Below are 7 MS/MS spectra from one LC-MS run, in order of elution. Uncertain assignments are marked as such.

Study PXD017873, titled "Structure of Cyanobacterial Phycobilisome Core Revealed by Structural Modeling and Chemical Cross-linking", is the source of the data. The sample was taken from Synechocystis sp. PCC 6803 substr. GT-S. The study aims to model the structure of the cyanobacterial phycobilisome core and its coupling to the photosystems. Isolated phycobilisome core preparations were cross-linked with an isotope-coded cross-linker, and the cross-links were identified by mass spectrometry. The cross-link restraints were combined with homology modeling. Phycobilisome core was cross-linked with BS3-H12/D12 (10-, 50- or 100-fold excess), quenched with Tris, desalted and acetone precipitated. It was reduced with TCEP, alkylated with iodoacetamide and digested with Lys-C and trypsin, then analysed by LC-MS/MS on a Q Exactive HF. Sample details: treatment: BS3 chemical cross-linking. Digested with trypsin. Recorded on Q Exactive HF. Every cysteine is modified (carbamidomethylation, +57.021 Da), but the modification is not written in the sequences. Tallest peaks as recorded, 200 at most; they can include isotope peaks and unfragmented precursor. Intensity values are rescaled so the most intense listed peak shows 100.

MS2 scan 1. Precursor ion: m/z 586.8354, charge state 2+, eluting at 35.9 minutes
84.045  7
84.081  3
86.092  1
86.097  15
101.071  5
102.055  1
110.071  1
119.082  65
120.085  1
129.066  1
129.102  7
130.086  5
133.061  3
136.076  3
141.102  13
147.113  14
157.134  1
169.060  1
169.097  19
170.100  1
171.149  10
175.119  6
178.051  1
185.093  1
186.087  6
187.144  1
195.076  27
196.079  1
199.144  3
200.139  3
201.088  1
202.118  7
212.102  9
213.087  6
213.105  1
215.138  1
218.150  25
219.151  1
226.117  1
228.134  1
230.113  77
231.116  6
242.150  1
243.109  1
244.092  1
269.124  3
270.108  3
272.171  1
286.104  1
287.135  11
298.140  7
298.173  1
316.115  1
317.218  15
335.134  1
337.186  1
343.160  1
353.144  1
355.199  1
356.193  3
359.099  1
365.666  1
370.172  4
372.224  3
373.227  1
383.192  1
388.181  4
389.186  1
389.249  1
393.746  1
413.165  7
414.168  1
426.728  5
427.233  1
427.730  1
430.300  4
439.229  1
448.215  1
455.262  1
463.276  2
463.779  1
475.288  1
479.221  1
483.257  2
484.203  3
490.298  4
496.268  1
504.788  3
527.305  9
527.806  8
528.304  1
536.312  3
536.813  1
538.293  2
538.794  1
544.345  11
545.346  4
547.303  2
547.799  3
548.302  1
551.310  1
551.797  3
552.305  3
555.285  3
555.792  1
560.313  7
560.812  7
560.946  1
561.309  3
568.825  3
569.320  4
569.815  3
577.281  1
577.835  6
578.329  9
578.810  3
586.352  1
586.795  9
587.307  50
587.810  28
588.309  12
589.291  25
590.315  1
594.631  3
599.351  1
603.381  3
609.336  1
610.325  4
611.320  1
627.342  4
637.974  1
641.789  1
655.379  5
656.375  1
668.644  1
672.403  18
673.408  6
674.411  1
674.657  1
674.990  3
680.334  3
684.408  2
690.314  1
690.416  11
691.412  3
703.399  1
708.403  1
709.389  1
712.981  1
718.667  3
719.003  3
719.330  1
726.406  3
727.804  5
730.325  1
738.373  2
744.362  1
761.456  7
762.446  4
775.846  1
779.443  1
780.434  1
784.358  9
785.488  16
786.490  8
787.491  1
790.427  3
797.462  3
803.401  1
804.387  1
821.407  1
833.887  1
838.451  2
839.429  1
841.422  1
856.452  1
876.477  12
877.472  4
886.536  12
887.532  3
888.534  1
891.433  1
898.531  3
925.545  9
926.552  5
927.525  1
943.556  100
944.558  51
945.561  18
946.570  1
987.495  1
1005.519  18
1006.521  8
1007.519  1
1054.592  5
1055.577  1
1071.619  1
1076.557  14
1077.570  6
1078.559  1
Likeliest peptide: TQGTLQNIVAK (confidence 0.99)
Mods: none; Theoretical neutral mass: 1171.6561 Da; Precursor error: +0.1 ppm; Matched intensity: 49%; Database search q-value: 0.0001
Annotation: y1 147.11, y2 218.15, y3 317.22, y4 430.30, y5 544.35, y6 672.40, y7 785.49, y8 886.54, y9 943.56, y10 1071.62, y10++ 536.31, b2 230.11, b3 287.14, b4 388.18, b8 856.45, y1-H2O 129.10, y1-NH3 130.09, y2-H2O 200.14, y6-NH3 655.38, y9-H2O 925.55, y9-H2O++ 463.28, y10-NH3 1054.59, y10-H2O++ 527.31, b2-H2O 212.10, b2-NH3 213.09, b3-H2O 269.12, b3-NH3 270.11, b4-H2O 370.17, b5-H2O 483.26, b6-H2O 611.32, b8-NH3 839.43, a2 202.12, prec-H2O++ 577.84, int. QG 186.09, int. TL-CO 187.14, int. TL 215.14, int. NI 228.13, int. LQ 242.15, int. QN 243.11, int. LQN 356.19, int. QNIV 455.26, imm. Q-NH3 84.05, imm. K-NH3 84.08, imm. L/I 86.10, imm. Q 101.07, b2-H2O isotope 213.11, y2 isotope 219.15, b2 isotope 231.12, b4 isotope 389.19, y9-H2O++ isotope 463.78, y10-H2O++ isotope 527.81, y10-H2O++ 2nd isotope 528.30, y10++ isotope 536.81, y5 isotope 545.35, y6 isotope 673.41, y6 2nd isotope 674.41, y7 isotope 786.49, y7 2nd isotope 787.49, y8 isotope 887.53, y8 2nd isotope 888.53, y9-H2O isotope 926.55, y9 isotope 944.56, y9 2nd isotope 945.56, y9 3rd isotope 946.57

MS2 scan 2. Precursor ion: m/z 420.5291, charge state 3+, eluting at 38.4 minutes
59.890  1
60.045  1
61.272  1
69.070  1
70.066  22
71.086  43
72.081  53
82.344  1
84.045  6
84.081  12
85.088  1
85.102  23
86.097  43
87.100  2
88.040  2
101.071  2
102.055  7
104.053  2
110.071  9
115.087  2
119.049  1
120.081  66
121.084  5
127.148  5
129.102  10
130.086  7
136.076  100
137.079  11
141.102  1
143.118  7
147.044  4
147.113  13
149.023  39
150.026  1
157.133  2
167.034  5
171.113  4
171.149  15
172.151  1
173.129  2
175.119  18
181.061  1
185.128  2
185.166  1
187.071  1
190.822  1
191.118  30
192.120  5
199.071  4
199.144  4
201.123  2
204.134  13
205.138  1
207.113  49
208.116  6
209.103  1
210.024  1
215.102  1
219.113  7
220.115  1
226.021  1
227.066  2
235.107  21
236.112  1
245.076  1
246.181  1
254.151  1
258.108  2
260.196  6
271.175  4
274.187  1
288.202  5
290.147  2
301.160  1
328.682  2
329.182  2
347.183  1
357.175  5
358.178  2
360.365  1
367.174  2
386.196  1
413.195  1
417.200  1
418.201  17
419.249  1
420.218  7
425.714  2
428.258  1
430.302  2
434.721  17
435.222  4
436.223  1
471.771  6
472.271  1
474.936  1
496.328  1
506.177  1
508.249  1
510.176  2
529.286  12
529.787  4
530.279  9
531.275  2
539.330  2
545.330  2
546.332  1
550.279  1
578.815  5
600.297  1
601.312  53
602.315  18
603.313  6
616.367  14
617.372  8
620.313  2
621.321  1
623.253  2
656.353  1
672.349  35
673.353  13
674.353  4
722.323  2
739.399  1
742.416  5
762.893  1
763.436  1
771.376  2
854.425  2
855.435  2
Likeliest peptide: EDFPDCHLVK (confidence 0.99)
Mods: only the fixed ones; Theoretical neutral mass: 1258.5652 Da; Precursor error: +0.2 ppm; Matched intensity: 29%; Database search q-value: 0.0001
Annotation: y1 147.11, y2 246.18, y4 496.33, y5 656.35, y5++ 328.68, y6 771.38, y6++ 386.20, y7++ 434.72, y7+++ 290.15, y8++ 508.25, b2 245.08, y1-H2O 129.10, y1-NH3 130.09, y7-H2O++ 425.71, b2-H2O 227.07, a1 102.06, int. PDCH 510.18, int. PDCHLV 722.32, imm. P 70.07, imm. V 72.08, imm. E-H2O 84.05, imm. K-NH3 84.08, imm. L/I 86.10, imm. D 88.04, imm. H 110.07, imm. F 120.08, imm. L/I isotope 87.10, imm. F isotope 121.08, y7++ isotope 435.22

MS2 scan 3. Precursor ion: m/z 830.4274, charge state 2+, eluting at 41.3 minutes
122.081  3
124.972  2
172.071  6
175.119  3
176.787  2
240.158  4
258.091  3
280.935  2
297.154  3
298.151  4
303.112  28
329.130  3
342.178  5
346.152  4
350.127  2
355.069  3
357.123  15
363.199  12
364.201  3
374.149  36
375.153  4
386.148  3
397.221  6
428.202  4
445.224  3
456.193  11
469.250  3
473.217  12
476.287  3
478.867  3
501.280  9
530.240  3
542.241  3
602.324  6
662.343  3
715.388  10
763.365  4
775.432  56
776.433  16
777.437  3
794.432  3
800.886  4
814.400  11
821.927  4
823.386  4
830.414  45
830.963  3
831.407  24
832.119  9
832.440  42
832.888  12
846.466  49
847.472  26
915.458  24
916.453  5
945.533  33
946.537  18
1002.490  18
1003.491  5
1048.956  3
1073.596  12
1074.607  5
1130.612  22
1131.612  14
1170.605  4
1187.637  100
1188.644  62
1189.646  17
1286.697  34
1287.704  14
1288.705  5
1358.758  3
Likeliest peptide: GNMAVGGQVAPTTITSR (confidence 0.99)
Mods: none; Theoretical neutral mass: 1658.8410 Da; Precursor error: -0.5 ppm; Matched intensity: 68%; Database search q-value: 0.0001
Annotation: y1 175.12, y3 363.20, y4 476.29, y7 775.43, y8 846.47, y9 945.53, y10 1073.60, y11 1130.61, y12 1187.64, y13 1286.70, b2 172.07, b3 303.11, b4 374.15, b5 473.22, b6 530.24, y12-NH3 1170.61, b4-NH3 357.12, b5-NH3 456.19, a4 346.15, a5 445.22, int. VGGQ 342.18, y3 isotope 364.20, b4 isotope 375.15, y7 isotope 776.43, y7 2nd isotope 777.44, y8 isotope 847.47, y9 isotope 946.54, y10 isotope 1074.61, y11 isotope 1131.61, y12 isotope 1188.64, y12 2nd isotope 1189.65, y13 isotope 1287.70, y13 2nd isotope 1288.71

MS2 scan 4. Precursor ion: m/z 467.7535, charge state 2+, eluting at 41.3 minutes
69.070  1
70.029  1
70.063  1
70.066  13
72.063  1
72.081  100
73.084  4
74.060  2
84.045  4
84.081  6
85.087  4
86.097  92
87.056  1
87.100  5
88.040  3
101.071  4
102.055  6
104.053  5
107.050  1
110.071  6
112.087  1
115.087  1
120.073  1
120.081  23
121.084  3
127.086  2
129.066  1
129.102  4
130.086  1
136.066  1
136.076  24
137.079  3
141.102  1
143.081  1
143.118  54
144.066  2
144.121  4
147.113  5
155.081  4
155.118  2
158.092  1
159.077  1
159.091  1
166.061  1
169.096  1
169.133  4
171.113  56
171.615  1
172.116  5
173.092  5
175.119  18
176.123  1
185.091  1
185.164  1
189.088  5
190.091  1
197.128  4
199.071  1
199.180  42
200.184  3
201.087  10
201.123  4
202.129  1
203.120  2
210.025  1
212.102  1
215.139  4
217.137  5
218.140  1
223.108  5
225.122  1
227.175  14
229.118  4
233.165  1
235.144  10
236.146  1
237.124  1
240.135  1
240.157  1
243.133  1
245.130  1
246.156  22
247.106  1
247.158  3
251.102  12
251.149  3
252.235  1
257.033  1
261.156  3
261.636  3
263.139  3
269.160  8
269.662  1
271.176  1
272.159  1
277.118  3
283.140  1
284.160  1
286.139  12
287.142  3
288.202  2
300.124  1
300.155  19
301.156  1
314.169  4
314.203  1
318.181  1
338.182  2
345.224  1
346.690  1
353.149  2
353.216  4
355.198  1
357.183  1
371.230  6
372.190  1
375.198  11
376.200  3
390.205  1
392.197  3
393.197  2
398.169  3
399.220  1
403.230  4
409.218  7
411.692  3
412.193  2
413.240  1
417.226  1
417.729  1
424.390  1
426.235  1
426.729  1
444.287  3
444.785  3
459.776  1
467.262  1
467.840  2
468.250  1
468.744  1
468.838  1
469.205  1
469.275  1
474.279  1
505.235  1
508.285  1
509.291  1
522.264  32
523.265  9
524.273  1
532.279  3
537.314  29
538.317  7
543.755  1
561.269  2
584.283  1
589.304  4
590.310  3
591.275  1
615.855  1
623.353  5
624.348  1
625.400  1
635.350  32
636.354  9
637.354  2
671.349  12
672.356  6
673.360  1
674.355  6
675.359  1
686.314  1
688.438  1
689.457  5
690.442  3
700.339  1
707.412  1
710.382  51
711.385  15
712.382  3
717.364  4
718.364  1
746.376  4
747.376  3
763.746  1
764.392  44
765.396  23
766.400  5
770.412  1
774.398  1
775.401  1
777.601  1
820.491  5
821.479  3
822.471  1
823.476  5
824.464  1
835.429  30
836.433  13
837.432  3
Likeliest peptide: IFAAEDIR (confidence 0.90)
Mods: none; Theoretical neutral mass: 933.4920 Da; Precursor error: +0.5 ppm; Matched intensity: 15%; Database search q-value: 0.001
Annotation: y1 175.12, y2 288.20, y6 674.36, b2 261.16, b4 403.23, b5 532.28, y1-NH3 158.09, y2-NH3 271.18, a2 233.17, imm. E-H2O 84.05, imm. L/I 86.10, imm. D 88.04, imm. E 102.06, imm. R-NH3 112.09, imm. F 120.08, imm. L/I isotope 87.10, imm. F isotope 121.08, y1 isotope 176.12, y6 isotope 675.36

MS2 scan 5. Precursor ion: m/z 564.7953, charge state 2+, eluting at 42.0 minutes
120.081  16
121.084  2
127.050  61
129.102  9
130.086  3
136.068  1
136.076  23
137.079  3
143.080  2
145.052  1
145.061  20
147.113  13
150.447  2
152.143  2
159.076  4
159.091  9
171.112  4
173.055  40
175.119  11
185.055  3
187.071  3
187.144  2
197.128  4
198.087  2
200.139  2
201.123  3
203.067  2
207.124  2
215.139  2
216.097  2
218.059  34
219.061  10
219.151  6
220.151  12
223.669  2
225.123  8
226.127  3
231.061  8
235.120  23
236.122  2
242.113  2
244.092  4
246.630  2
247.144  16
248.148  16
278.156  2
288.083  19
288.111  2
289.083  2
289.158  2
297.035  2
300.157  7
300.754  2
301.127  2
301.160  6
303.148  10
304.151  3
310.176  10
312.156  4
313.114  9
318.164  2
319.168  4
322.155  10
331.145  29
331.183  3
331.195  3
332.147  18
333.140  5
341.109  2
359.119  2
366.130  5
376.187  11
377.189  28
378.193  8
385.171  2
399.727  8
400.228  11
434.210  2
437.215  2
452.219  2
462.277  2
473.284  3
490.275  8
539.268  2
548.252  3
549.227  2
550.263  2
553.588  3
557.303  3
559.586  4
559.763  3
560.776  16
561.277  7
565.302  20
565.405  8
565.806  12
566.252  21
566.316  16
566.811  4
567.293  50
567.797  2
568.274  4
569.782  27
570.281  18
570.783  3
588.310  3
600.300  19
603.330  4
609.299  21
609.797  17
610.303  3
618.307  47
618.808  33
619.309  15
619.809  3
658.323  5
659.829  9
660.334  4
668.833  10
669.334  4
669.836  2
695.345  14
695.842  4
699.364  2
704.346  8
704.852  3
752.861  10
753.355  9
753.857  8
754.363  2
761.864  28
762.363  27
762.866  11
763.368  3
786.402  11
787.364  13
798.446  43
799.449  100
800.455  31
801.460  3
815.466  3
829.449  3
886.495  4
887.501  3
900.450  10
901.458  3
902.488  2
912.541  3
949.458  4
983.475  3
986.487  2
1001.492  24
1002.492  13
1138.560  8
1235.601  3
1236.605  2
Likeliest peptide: CGIPVENAIR (confidence 0.80); alternatively other (confidence 0.20)
Annotation: y1 175.12, y4 473.28, y7 798.45, y7++ 399.73, b2 218.06, b3 331.15, a3 303.15, b2 isotope 219.06, a3 isotope 304.15
Probably co-isolated: GDDATPHTIENSFYK, 3+, precursor 565.59. Ions: y1 147.11, b2 173.06, b3 288.08, y2 310.18, b4 359.12, y5 658.32, y6 787.36, y7 900.45, y8 1001.49, y9 1138.56, y10 1235.60

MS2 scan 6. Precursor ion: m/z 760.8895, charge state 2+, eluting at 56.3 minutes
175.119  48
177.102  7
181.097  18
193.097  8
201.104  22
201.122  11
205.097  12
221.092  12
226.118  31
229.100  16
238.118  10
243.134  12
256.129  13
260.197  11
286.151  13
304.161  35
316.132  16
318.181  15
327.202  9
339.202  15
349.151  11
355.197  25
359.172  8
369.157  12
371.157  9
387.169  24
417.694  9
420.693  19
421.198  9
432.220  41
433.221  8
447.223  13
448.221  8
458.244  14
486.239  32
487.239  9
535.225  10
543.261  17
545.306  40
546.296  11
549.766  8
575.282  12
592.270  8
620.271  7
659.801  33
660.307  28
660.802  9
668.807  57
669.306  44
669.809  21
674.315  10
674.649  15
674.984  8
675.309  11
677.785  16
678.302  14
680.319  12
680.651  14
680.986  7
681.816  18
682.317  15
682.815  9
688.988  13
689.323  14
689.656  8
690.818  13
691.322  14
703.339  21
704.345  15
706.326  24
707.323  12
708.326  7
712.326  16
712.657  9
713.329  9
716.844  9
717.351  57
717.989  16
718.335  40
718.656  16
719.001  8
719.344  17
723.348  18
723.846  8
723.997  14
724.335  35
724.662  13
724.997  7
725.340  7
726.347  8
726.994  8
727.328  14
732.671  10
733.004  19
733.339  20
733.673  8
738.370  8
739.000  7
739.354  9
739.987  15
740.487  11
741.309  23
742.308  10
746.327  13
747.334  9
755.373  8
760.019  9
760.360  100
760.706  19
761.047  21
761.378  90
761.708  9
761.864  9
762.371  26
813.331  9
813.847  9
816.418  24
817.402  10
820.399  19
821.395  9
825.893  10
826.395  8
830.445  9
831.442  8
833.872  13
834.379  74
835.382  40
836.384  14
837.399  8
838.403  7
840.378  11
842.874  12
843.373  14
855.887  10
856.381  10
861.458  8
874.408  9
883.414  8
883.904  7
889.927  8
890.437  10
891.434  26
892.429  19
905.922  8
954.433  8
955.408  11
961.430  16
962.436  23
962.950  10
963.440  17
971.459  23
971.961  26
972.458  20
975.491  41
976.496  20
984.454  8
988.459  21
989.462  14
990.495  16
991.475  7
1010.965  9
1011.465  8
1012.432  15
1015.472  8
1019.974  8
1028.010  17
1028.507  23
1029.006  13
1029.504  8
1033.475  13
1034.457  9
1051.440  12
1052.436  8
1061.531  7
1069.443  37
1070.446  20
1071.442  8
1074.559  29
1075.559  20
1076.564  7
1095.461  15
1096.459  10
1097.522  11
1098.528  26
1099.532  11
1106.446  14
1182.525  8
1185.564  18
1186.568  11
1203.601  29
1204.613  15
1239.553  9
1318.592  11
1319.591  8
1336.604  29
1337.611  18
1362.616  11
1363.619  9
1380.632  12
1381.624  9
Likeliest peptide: GFIEVNDQMQVIK (confidence 0.90)
Mods: none; Theoretical neutral mass: 1519.7705 Da; Precursor error: -4.0 ppm; Matched intensity: 7%; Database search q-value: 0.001
Annotation: y2 260.20, y8 975.49, y9 1074.56, y10 1203.60, b2 205.10, b3 318.18, b4 447.22, b5 546.30, b9 1034.46, a2 177.10, y8 isotope 976.50, y9 isotope 1075.56, y9 2nd isotope 1076.56, y10 isotope 1204.61

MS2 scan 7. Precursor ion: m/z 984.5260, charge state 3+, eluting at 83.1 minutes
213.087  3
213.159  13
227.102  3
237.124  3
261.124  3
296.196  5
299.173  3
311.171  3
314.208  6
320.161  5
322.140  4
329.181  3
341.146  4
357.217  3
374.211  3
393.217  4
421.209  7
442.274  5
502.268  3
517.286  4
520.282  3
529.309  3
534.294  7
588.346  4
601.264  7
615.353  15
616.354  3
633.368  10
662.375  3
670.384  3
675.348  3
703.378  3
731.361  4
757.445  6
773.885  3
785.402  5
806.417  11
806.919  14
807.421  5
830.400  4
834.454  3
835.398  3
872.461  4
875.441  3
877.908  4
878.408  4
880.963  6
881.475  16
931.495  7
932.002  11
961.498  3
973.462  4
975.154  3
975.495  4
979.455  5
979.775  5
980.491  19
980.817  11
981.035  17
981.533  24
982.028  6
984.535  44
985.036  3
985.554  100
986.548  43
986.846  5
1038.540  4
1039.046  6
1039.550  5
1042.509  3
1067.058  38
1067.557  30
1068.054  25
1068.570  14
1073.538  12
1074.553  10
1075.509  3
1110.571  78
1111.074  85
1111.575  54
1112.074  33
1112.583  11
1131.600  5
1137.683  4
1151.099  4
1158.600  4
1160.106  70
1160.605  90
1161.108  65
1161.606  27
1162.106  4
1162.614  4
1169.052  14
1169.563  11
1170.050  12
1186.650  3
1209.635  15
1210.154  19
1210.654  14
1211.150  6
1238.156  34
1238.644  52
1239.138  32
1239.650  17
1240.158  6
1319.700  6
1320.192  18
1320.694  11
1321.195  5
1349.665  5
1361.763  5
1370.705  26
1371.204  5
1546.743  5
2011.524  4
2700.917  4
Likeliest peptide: LVTYGVVSGDVTPIEEIGLVGVREMYR (confidence 0.90)
Mods: none; Theoretical neutral mass: 2950.5474 Da; Precursor error: +3.0 ppm; Matched intensity: 52%; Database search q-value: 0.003
Annotation: y15++ 880.96, y16++ 931.50, y17++ 981.04, y18++ 1038.54, y19++ 1067.06, y20++ 1110.57, y21++ 1160.11, y22++ 1209.64, y23++ 1238.16, y24++ 1319.70, b2 213.16, b3 314.21, b5 534.29, b6 633.37, y15-NH3++ 872.46, y21-H2O++ 1151.10, b3-H2O 296.20, b6-H2O 615.35, int. YGV 320.16, int. TYG 322.14, int. VTYG 421.21, b6-H2O isotope 616.35, y16++ isotope 932.00, y17++ isotope 981.53, y17++ 2nd isotope 982.03, y18++ isotope 1039.05, y18++ 2nd isotope 1039.55, y19++ isotope 1067.56, y19++ 2nd isotope 1068.05, y20++ isotope 1111.07, y20++ 2nd isotope 1111.58, y20++ 3rd isotope 1112.07, y21++ isotope 1160.61, y21++ 2nd isotope 1161.11, y21++ 3rd isotope 1161.61